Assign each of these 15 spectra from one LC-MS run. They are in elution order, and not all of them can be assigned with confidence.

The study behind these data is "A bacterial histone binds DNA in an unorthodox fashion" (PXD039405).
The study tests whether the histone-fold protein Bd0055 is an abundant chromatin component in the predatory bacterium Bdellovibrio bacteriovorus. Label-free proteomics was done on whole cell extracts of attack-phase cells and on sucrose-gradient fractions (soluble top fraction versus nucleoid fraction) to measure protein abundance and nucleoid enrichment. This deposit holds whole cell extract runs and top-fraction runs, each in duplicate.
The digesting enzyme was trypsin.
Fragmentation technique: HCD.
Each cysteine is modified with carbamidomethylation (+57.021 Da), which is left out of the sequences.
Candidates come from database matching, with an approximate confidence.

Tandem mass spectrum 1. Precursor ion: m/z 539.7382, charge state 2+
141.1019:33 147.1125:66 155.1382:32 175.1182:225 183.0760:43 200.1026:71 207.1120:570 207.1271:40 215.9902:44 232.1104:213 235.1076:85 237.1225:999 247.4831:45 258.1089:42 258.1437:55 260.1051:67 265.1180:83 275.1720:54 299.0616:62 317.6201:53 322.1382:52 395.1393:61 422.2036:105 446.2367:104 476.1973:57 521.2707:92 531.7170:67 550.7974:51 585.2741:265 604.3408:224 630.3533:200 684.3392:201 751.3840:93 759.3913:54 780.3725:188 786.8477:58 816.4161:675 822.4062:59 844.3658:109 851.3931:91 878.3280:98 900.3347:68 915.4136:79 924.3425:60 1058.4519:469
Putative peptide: YACVYM(+15.99)QK
How sure: very strong
From protein: 5'-nucleotidase (B9G79_01750, A0A1Z3N4G9) | Protein positions: 425-432 | Observed mass: 1077.462 Da
Matched peaks:
y1+ +K: 147.1125
y2+ +Q: 275.1720
y3+ +M(+15.99): 422.2036
y4+ +Y: 585.2741
y5+ +V: 684.3392
y6+ +C: 844.3658
y7+ +A: 915.4136
b2+ +YA: 235.1076
b3+ +C: 395.1393
y2-NH3+: 258.1437
y4-CH4SO+: 521.2707
y6-CH4SO+: 780.3725
b4-H2O+: 476.1973
a2+: 207.1120

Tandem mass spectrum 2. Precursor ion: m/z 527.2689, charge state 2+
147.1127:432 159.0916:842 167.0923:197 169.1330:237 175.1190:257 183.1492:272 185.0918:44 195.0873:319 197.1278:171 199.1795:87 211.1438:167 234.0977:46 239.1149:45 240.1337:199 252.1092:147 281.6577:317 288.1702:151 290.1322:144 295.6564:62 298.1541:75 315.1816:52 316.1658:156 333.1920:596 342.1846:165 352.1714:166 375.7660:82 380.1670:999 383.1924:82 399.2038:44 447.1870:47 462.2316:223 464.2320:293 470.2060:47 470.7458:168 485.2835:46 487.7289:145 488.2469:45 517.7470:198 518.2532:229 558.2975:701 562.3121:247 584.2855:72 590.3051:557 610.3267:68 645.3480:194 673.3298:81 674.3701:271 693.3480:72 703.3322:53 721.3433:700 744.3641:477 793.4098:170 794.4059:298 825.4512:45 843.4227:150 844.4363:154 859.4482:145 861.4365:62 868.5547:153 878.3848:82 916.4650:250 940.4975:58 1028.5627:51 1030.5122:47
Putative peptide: HGGQPIMWK
How sure: very strong
Observed mass: 1052.523 Da
Matched peaks:
y1+ +K: 147.1127
y2+ +W: 333.1920
y3+ +M: 464.2320
y5+ +PI: 674.3701
y7+ +GQ: 859.4482
y8+ +G: 916.4650
b2+ +HG: 195.0873
b3+ +G: 252.1092
b4+ +Q: 380.1670
b5++ +P: 239.1149
b6+ +I: 590.3051
b6++: 295.6564
b7+ +M: 721.3433
y2-H2O+: 315.1816
y2-NH3+: 316.1658
b3-H2O+: 234.0977
b7-H2O+: 703.3322
b7-H2O++: 352.1714
a2+: 167.0923
a6+: 562.3121
a7+: 693.3480
int(PI-CO): 183.1492
int(PI): 211.1438
int(PIM): 342.1846
immonium W: 159.0916

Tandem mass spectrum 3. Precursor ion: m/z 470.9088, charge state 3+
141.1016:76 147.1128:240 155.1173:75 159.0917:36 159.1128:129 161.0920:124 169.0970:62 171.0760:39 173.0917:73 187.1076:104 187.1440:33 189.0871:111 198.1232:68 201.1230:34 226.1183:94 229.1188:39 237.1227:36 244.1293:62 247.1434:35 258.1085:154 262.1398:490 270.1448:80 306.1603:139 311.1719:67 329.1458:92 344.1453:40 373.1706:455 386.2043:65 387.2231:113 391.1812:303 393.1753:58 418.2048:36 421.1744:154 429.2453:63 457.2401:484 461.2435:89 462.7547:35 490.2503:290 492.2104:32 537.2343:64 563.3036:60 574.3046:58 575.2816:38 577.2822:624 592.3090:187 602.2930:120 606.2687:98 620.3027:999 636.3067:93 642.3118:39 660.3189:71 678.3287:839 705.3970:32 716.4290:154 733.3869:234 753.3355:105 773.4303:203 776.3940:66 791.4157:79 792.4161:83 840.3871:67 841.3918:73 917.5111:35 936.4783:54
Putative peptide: KAEGAYLTSVEDK
How sure: very strong
From protein: Glutamate-1-semialdehyde 2,1-aminomutase (hemL, Q6MHT9) | Protein positions: 40-52 | Observed mass: 1409.705 Da
Matched peaks:
y1+ +K: 147.1128
y2+ +D: 262.1398
y3+ +E: 391.1812
y4+ +V: 490.2503
y5+ +S: 577.2822
y6+ +T: 678.3287
y7+ +L: 791.4157
b4+: 386.2043
b5+ +A: 457.2401
b6+ +Y: 620.3027
b7+ +L: 733.3869
y2-H2O+: 244.1293
y3-H2O+: 373.1706
y6-H2O+: 660.3189
b3-H2O+: 311.1719
b6-H2O+: 602.2930
a5+: 429.2453
a6+: 592.3090
a7+: 705.3970
int(SV-CO): 159.1128
int(TS-CO): 161.0920
int(SV-H2O): 169.0970
int(TS-H2O): 171.0760
int(SV): 187.1076
int(TS): 189.0871
int(VE-CO): 201.1230
int(VE): 229.1188
int(AEG): 258.1085
int(AEGA): 329.1458
int(VED): 344.1453
int(EGAY): 421.1744

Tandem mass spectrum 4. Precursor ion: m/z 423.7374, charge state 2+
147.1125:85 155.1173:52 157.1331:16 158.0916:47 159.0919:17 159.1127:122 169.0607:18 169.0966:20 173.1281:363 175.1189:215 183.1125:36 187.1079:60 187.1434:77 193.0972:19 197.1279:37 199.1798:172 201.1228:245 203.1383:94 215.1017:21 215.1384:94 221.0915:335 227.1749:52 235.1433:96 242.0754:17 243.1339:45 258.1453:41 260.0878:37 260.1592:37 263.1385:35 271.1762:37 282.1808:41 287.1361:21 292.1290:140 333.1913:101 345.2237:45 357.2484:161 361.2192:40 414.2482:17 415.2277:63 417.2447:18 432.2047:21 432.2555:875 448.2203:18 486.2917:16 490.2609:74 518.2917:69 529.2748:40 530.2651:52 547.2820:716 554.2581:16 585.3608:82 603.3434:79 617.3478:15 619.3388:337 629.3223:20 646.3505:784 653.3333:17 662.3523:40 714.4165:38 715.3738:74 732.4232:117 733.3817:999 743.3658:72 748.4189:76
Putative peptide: LSVDSGLR
How sure: very strong
From protein: ATP-dependent RNA helicase (B9G79_02180, A0A1Z3N4Q4) | Protein positions: 115-122 | Observed mass: 845.460 Da
Matched peaks:
y1+ +R: 175.1189
y3+ +GL: 345.2237
y4+ +S: 432.2555
y5+ +D: 547.2820
y6+ +V: 646.3505
y7+ +S: 733.3817
b2+ +LS: 201.1228
y1-NH3+: 158.0916
y2-NH3+: 271.1762
y4-H2O+: 414.2482
y5-H2O+: 529.2748
y6-NH3+: 629.3223
y7-H2O+: 715.3738
b2-H2O+: 183.1125
b3-H2O+: 282.1808
a2+: 173.1281
precursor-NH3++: 415.2277
int(SV-CO): 159.1127
int(SV-H2O): 169.0966
int(SV): 187.1079
int(VD): 215.1017
int(DSG-H2O): 242.0754
int(SGL): 258.1453
int(DSG): 260.0878
Another precursor seems to contribute: VYVEPLK (2+, m/z 424.25): y1+ 147.1125, b2+ 263.1385, y3+ 357.2484, y4+ 486.2917, y5+ 585.3608, y6+ 748.4189

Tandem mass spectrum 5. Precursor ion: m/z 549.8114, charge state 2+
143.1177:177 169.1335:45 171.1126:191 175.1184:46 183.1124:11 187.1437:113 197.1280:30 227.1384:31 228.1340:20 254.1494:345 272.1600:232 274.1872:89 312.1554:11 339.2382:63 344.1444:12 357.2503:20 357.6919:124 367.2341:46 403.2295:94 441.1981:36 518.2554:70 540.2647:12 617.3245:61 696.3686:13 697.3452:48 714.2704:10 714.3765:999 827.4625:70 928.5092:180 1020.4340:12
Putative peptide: AVTIPVDEVR
How sure: very strong
Observed mass: 1097.608 Da
Matched peaks:
y1+ +R: 175.1184
y2+ +V: 274.1872
y3+ +E: 403.2295
y4+ +D: 518.2554
y5+ +V: 617.3245
y6+ +P: 714.3765
y6++: 357.6919
y7+ +I: 827.4625
y8+ +T: 928.5092
b2+ +AV: 171.1126
b3+ +T: 272.1600
y6-H2O+: 696.3686
y6-NH3+: 697.3452
b3-H2O+: 254.1494
b4-H2O+: 367.2341
a2+: 143.1177
int(PV-CO): 169.1335
int(PV): 197.1280
int(PVD): 312.1554
int(VDE): 344.1444
int(PVDE): 441.1981
int(PVDEV): 540.2647

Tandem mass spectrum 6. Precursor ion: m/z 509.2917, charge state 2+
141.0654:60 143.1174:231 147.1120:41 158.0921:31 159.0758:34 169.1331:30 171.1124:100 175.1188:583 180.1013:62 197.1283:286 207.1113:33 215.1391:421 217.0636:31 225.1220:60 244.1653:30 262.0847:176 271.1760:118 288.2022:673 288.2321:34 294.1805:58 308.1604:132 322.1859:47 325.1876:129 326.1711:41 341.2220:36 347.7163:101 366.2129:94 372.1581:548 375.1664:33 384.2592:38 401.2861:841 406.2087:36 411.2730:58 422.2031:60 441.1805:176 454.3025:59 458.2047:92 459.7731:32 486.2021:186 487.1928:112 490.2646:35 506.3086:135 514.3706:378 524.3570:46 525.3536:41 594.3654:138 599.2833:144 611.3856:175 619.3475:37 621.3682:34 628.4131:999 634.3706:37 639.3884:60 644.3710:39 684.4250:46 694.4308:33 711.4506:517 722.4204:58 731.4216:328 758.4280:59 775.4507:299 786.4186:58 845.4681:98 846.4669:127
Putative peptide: ELM(+15.99)NLILR
How sure: very strong
From protein: Uncharacterized protein (B9G79_12825, A0A1Z3NAB2) | Protein positions: 49-56 | Observed mass: 1016.569 Da
Matched peaks:
y1+ +R: 175.1188
y2+ +L: 288.2022
y3+ +I: 401.2861
y4+ +L: 514.3706
y5+ +N: 628.4131
y6+ +M(+15.99): 775.4507
y1-NH3+: 158.0921
y2-NH3+: 271.1760
y3-NH3+: 384.2592
y5-NH3+: 611.3856
y6-CH4SO+: 711.4506
y6-NH3+: 758.4280
b2-H2O+: 225.1220
b3-CH4SO+: 326.1711
b3-H2O+: 372.1581
b4-H2O+: 486.2021
b5-H2O+: 599.2833
a2+: 215.1391
int(M(+15.99)N): 262.0847
int(LM(+15.99)N): 375.1664
int(NLIL): 454.3025

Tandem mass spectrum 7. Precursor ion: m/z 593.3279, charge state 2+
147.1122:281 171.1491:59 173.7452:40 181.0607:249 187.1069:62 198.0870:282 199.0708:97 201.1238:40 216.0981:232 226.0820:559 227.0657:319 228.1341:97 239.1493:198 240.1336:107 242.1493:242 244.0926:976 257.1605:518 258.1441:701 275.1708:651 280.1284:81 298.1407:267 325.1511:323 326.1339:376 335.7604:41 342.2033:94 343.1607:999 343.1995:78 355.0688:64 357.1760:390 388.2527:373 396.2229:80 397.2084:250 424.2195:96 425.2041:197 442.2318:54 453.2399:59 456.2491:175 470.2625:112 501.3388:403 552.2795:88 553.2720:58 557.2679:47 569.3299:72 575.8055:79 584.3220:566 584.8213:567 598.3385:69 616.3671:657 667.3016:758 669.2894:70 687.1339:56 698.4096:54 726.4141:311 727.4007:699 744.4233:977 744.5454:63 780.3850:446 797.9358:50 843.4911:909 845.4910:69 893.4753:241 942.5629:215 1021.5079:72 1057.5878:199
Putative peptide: QDVVQDLIQK
How sure: very strong
From protein: Trigger factor (tig, Q6MH01) | Protein positions: 64-73 | Observed mass: 1184.641 Da
Matched peaks:
y1+ +K: 147.1122
y2+ +Q: 275.1708
y3+ +I: 388.2527
y4+ +L: 501.3388
y5+ +D: 616.3671
y6+ +Q: 744.4233
y7+ +V: 843.4911
y8+ +V: 942.5629
y9+ +D: 1057.5878
b2+ +QD: 244.0926
b3+ +V: 343.1607
b4+ +V: 442.2318
y2-H2O+: 257.1605
y2-NH3+: 258.1441
y6-H2O+: 726.4141
y6-NH3+: 727.4007
b2-H2O+: 226.0820
b2-NH3+: 227.0657
b3-H2O+: 325.1511
b3-NH3+: 326.1339
b4-H2O+: 424.2195
b4-NH3+: 425.2041
b5-H2O+: 552.2795
b6-H2O+: 667.3016
b7-H2O+: 780.3850
b8-H2O+: 893.4753
a2+: 216.0981
precursor-H2O++: 584.3220
int(VQ): 228.1341
int(IQ): 242.1493
int(DLI): 342.2033
int(QDL): 357.1760
int(QDLI): 470.2625
precursor-H2O++ 13C: 584.8213

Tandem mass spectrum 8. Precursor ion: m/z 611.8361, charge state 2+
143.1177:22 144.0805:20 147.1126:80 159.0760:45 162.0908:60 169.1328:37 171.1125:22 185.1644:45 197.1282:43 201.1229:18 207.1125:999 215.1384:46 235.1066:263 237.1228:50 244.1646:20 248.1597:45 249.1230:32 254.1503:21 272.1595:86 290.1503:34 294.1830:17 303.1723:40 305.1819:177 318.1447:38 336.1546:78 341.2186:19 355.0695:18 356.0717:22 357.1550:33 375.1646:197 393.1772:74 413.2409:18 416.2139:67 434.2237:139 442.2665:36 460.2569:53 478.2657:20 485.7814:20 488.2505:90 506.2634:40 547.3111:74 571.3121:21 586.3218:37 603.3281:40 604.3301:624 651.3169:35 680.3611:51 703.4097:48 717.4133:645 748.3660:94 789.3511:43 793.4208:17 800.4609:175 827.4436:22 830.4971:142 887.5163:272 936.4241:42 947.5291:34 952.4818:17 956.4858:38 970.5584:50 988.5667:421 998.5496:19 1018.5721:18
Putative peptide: SFTGILGLEGTK
How sure: very strong
Observed mass: 1221.658 Da
Matched peaks:
y1+ +K: 147.1126
y2+ +T: 248.1597
y3+ +G: 305.1819
y4+ +E: 434.2237
y5+ +L: 547.3111
y6+ +G: 604.3301
y7+ +L: 717.4133
y8+ +I: 830.4971
y9+ +G: 887.5163
y10+ +T: 988.5667
b2+ +SF: 235.1066
b3+ +T: 336.1546
b4+ +G: 393.1772
b5+ +I: 506.2634
y4-H2O+: 416.2139
y6-H2O+: 586.3218
y10-H2O+: 970.5584
y10-H2O++: 485.7814
b3-H2O+: 318.1447
b4-H2O+: 375.1646
b5-H2O+: 488.2505
a2+: 207.1125
a5+: 478.2657
precursor-NH3++: 603.3281
int(GI-CO): 143.1177
int(TG): 159.0760
int(GI): 171.1125
int(FT): 249.1230
int(TGI-H2O): 254.1503
int(TGI): 272.1595
int(GILG): 341.2186
int(LGLE): 413.2409

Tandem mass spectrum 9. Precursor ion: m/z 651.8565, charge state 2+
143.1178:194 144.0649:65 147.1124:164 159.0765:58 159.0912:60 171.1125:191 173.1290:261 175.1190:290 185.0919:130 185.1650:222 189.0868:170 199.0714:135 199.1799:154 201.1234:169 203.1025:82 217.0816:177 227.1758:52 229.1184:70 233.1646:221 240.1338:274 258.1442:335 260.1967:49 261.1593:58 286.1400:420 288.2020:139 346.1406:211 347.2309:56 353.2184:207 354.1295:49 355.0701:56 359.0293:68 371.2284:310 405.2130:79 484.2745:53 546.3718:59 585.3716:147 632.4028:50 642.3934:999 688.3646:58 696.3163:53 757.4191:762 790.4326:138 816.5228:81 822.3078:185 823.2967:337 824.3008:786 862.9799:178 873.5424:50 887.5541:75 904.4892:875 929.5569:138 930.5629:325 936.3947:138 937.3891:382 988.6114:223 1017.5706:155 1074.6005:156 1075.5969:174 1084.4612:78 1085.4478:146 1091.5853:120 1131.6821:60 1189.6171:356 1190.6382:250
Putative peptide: LDGLFDGPTVIR
How sure: very strong
Observed mass: 1301.698 Da
Matched peaks:
y1+ +R: 175.1190
y2+ +I: 288.2020
y5+ +PTV: 585.3716
y6+ +G: 642.3934
y7+ +D: 757.4191
y8+ +F: 904.4892
y9+ +L: 1017.5706
y10+ +G: 1074.6005
y11+ +D: 1189.6171
b2+ +LD: 229.1184
b3+ +G: 286.1400
a2+: 201.1234
a3+: 258.1442
y10+ 13C: 1075.5969

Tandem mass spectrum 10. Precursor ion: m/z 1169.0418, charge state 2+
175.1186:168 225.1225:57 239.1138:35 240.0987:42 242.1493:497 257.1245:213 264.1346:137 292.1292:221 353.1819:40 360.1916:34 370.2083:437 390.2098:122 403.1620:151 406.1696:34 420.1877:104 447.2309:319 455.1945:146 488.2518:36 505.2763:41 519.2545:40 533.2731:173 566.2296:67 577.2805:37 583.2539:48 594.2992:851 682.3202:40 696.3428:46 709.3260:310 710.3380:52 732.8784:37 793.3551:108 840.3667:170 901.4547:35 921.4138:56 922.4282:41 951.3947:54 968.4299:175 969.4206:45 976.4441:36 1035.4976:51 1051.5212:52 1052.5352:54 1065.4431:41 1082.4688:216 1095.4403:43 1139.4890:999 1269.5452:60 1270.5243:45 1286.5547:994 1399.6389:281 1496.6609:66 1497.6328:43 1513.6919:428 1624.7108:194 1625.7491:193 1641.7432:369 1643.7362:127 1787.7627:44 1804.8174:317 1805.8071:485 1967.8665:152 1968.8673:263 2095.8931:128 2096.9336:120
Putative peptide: IQQYYQNLFGNQMDFGSQR
How sure: very strong
From protein: Uncharacterized protein (Bd2456, Q6MKE2) | Protein positions: 67-85 | Observed mass: 2336.069 Da
Matched peaks:
y1+ +R: 175.1186
y3+ +SQ: 390.2098
y4+ +G: 447.2309
y5+ +F: 594.2992
y6+ +D: 709.3260
y7+ +M: 840.3667
y8+ +Q: 968.4299
y9+ +N: 1082.4688
y10+ +G: 1139.4890
y11+ +F: 1286.5547
y12+ +L: 1399.6389
y13+ +N: 1513.6919
y14+ +Q: 1641.7432
y15+ +Y: 1804.8174
y16+ +Y: 1967.8665
b2+ +IQ: 242.1493
b3+ +Q: 370.2083
b4+ +Y: 533.2731
b5+ +Y: 696.3428
b8+ +QNL: 1051.5212
y8-NH3+: 951.3947
y9-NH3+: 1065.4431
y13-NH3+: 1496.6609
y14-NH3+: 1624.7108
y15-NH3+: 1787.7627
b2-NH3+: 225.1225
b3-NH3+: 353.1819
b7-NH3+: 921.4138
a4+: 505.2763
int(QQ): 257.1245
int(QY-CO): 264.1346
int(QY): 292.1292
int(YQN): 406.1696
int(QQY): 420.1877
int(QYY): 455.1945
int(YQNL): 519.2545
int(QQYY): 583.2539
y15+ 13C: 1805.8071
y16+ 13C: 1968.8673

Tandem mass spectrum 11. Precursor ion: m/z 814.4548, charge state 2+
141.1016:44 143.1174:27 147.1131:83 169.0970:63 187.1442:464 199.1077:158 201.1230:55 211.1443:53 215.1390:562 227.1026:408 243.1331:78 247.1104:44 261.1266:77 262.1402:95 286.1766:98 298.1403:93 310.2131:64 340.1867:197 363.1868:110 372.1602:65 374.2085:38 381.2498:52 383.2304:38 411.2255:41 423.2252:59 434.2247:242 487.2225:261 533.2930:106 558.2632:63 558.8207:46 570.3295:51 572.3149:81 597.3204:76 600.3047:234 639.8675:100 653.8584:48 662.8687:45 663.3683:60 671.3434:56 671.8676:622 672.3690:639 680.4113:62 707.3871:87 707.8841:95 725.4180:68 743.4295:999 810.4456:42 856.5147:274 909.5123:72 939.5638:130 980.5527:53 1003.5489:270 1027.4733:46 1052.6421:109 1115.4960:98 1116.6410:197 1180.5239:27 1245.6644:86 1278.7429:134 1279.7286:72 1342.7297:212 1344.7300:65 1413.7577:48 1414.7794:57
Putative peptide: TLAPEIM(+15.99)IPLVATDK
How sure: very strong
From protein: Pyruvate, phosphate dikinase (ppdK, Q6MNT6) | Protein positions: 724-738 | Observed mass: 1626.895 Da
Matched peaks:
y1+ +K: 147.1131
y2+ +D: 262.1402
y3+ +T: 363.1868
y4+ +A: 434.2247
y5+ +V: 533.2930
y7+ +PL: 743.4295
y8+ +I: 856.5147
y9+ +M(+15.99): 1003.5489
y10+ +I: 1116.6410
y10++: 558.8207
y12+ +PE: 1342.7297
y12++: 671.8676
y13+ +A: 1413.7577
y13++: 707.3871
b2+ +TL: 215.1390
b3+ +A: 286.1766
b4+ +P: 383.2304
y7-H2O+: 725.4180
y10-CH4SO+: 1052.6421
y12-CH4SO++: 639.8675
y12-H2O++: 662.8687
a2+: 187.1442
int(AP-CO): 141.1016
int(AP): 169.0970
int(PE-CO): 199.1077
int(IP): 211.1443
int(PE): 227.1026
int(EI): 243.1331
int(IM(+15.99)): 261.1266
int(APE): 298.1403
int(PLV): 310.2131
int(PEI): 340.1867
int(IM(+15.99)I): 374.2085
int(PLVA): 381.2498
int(LAPE): 411.2255
int(PEIM(+15.99)): 487.2225
int(PLVATD): 597.3204
int(PEIM(+15.99)I): 600.3047
y12-H2O++ 13C: 663.3683
y12++ 13C: 672.3690
y13++ 13C: 707.8841

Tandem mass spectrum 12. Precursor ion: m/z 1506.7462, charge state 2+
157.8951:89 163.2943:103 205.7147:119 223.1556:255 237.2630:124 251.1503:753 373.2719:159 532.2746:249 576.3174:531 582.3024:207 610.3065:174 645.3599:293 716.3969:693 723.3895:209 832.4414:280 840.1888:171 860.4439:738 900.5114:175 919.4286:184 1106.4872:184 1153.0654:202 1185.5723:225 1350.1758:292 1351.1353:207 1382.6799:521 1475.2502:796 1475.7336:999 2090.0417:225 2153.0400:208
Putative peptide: HLPLDFHPMAM(+15.99)PAAQYFEAIALQDAAK
How sure: moderate
Also possible: HLPLDFHPM(+15.99)AMPAAQYFEAIALQDAAK (very weak)
From protein: Thiol:disulfide interchange protein (B9G79_14560, A0A1Z3NB67) | Protein positions: 138-164 | Observed mass: 3011.478 Da
Matched peaks (best match):
y5+: 532.2746
y6+ +L: 645.3599
y7+ +A: 716.3969
y9+ +AI: 900.5114
y20+: 2153.0400
b2+ +HL: 251.1503
b5+ +PLD: 576.3174
b6+ +F: 723.3895
b7+ +H: 860.4439
a2+: 223.1556

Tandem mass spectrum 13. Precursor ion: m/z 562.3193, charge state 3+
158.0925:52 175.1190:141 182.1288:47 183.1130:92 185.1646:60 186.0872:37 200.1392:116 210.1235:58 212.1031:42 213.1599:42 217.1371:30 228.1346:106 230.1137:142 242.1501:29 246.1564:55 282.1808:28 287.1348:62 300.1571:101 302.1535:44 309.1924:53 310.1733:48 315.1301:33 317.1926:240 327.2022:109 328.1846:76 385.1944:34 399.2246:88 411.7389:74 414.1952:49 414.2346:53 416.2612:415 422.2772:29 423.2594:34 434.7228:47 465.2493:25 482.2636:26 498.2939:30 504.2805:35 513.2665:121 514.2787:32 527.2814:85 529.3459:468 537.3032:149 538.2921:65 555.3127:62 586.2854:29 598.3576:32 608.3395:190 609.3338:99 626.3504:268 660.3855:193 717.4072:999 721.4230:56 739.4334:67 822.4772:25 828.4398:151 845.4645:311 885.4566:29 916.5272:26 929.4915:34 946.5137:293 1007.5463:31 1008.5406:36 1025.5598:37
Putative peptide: QVVIDAITQGMLVAAR
How sure: very strong
From protein: Transcription termination/antitermination protein NusA (nusA, A0A150WBV4) | Protein positions: 25-40 | Observed mass: 1683.936 Da
Matched peaks:
y1+ +R: 175.1190
y2+ +A: 246.1564
y3+ +A: 317.1926
y4+ +V: 416.2612
y5+ +L: 529.3459
y6+ +M: 660.3855
y7+ +G: 717.4072
y8+ +Q: 845.4645
y9+ +T: 946.5137
b2+ +QV: 228.1346
b3+ +V: 327.2022
b5+ +ID: 555.3127
b6+ +A: 626.3504
b7+ +I: 739.4334
b10+ +TQG: 1025.5598
y1-NH3+: 158.0925
y8-NH3+: 828.4398
y9-NH3+: 929.4915
y9-NH3++: 465.2493
b2-H2O+: 210.1235
b3-H2O+: 309.1924
b3-NH3+: 310.1733
b4-H2O+: 422.2772
b4-NH3+: 423.2594
b5-H2O+: 537.3032
b5-NH3+: 538.2921
b6-H2O+: 608.3395
b7-H2O+: 721.4230
b8-H2O+: 822.4772
b10-H2O+: 1007.5463
b10-NH3+: 1008.5406
a2+: 200.1392
a6+: 598.3576
int(VI-CO): 185.1646
int(QG): 186.0872
int(TQ-H2O): 212.1031
int(VI): 213.1599
int(TQ): 230.1137
int(VAA): 242.1501
int(TQG): 287.1348
int(IDA): 300.1571
int(GML): 302.1535
int(VID): 328.1846
int(VIDA): 399.2246
int(AITQ): 414.2346

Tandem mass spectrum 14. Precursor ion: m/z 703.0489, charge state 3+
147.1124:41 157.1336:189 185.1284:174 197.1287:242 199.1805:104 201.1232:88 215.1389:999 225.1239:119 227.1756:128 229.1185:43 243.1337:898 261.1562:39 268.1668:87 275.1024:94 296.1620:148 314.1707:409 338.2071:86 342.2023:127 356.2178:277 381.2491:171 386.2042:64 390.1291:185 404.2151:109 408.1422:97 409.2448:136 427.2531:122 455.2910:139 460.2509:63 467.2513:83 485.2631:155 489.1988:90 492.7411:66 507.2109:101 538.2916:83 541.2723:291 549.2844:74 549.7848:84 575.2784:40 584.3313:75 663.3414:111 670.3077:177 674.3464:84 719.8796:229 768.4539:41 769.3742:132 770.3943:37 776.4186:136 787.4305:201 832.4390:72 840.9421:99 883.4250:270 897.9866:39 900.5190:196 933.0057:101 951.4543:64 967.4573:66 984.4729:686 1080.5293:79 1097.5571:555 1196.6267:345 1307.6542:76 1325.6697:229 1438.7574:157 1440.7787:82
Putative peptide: ELALEILEVLTNVEHQEK
How sure: very strong
From protein: ABC transporter substrate-binding protein (Bd1982, Q6MLM5) | Protein positions: 231-248 | Observed mass: 2106.125 Da
Matched peaks:
y1+ +K: 147.1124
y3+ +QE: 404.2151
y4+ +H: 541.2723
y5+ +E: 670.3077
y7+ +NV: 883.4250
y8+ +T: 984.4729
y8++: 492.7411
y9+ +L: 1097.5571
y9++: 549.2844
y10+ +V: 1196.6267
y11+ +E: 1325.6697
y11++: 663.3414
y12+ +L: 1438.7574
y12++: 719.8796
y13++ +I: 776.4186
y14++ +E: 840.9421
y16++ +AL: 933.0057
b2+ +EL: 243.1337
b3+ +A: 314.1707
b4+ +L: 427.2531
y3-H2O+: 386.2042
y8-NH3+: 967.4573
y9-NH3+: 1080.5293
y11-H2O+: 1307.6542
b2-H2O+: 225.1239
b3-H2O+: 296.1620
b4-H2O+: 409.2448
b5-H2O+: 538.2916
a2+: 215.1389
int(LA-CO): 157.1336
int(LA): 185.1284
int(IL-CO): 199.1805
int(EV-CO): 201.1232
int(IL): 227.1756
int(EV): 229.1185
int(LEI-H2O): 338.2071
int(LEV): 342.2023
int(LEI): 356.2178
int(EILE): 485.2631
y9++ 13C: 549.7848

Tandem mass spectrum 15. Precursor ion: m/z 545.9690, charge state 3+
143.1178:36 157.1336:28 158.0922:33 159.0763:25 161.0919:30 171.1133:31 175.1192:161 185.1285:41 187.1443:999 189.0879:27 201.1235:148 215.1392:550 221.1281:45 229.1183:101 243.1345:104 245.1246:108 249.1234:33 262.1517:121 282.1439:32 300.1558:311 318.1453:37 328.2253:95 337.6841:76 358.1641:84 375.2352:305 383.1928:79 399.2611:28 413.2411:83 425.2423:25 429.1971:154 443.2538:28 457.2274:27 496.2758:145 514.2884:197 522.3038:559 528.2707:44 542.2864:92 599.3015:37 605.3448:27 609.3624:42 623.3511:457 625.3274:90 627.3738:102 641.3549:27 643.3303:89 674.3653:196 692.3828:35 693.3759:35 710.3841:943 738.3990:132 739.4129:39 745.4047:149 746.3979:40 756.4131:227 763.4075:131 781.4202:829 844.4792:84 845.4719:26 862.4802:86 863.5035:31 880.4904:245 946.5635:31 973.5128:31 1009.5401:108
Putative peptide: TLIADLEVASTFLSR
How sure: very strong
From protein: Secreted protein (B9G79_15970, A0A1Z3NBY6) | Protein positions: 12-26 | Observed mass: 1634.885 Da
Matched peaks:
y1+ +R: 175.1192
y2+ +S: 262.1517
y3+ +L: 375.2352
y4+ +F: 522.3038
y5+ +T: 623.3511
y6+ +S: 710.3841
y7+ +A: 781.4202
y8+ +V: 880.4904
y9+ +E: 1009.5401
b2+ +TL: 215.1392
b3+ +I: 328.2253
b4+ +A: 399.2611
b5+ +D: 514.2884
b6+ +L: 627.3738
b7+ +E: 756.4131
y1-NH3+: 158.0922
y2-NH3+: 245.1246
y5-H2O+: 605.3448
y7-H2O+: 763.4075
y8-H2O+: 862.4802
b5-H2O+: 496.2758
b6-H2O+: 609.3624
b7-H2O+: 738.3990
a2+: 187.1443
int(VA-CO): 143.1178
int(IA-CO): 157.1336
int(AS): 159.0763
int(ST-CO): 161.0919
int(VA): 171.1133
int(IA): 185.1285
int(ST): 189.0879
int(LS): 201.1235
int(TF-CO): 221.1281
int(DL): 229.1183
int(LE): 243.1345
int(TF): 249.1234
int(IAD): 300.1558
int(DLE): 358.1641
int(LIAD): 413.2411
int(ADLE): 429.1971
int(DLEV): 457.2274